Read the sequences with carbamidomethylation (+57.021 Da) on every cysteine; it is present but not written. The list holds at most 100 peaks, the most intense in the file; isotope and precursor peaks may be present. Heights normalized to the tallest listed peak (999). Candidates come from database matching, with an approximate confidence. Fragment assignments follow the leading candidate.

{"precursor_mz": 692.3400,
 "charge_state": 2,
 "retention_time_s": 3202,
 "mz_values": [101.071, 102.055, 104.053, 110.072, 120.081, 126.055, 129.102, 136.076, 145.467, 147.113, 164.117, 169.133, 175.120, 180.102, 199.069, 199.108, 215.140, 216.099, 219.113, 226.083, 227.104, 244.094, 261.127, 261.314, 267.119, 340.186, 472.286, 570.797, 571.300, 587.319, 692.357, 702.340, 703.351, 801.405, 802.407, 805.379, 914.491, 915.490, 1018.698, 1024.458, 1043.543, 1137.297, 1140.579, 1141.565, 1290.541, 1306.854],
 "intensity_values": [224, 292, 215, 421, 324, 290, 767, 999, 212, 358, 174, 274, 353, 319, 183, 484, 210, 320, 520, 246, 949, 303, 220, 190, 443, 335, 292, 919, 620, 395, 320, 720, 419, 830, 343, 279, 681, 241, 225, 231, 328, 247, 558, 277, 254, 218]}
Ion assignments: y10^2 at 570.797 | y7 at 801.405 | y6 at 702.340 | y8 at 914.491 | y10^2 M+1 at 571.300 | y10 at 1140.579 | y5 at 587.319 | y1 at 175.120 | y7 M+1 at 802.407 | PEL internal at 340.186 | y9 at 1043.543 | a2 at 216.099 | b2 at 244.094 | a1 at 102.055 | y4 at 472.286 | b2-18 at 226.083 | y8 M+1 at 915.490
Candidates, best first:
* ENPELVDDLSPR (99%)
Mods: none
Share of listed intensity explained: 43%
Bond coverage: 8 of 11
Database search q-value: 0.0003
Organism: Mus musculus
Residues the ladder does not order: E1-N2, L9-P11

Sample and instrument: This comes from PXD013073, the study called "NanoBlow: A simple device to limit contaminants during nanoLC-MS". Sample: Mus musculus. The sample: material: brain tryptic digest; dose: 100 ng peptide injected. Proteins were subjected to digestion with trypsin. The peptide ions were fragmented by HCD; the mass spectrometer was Q Exactive.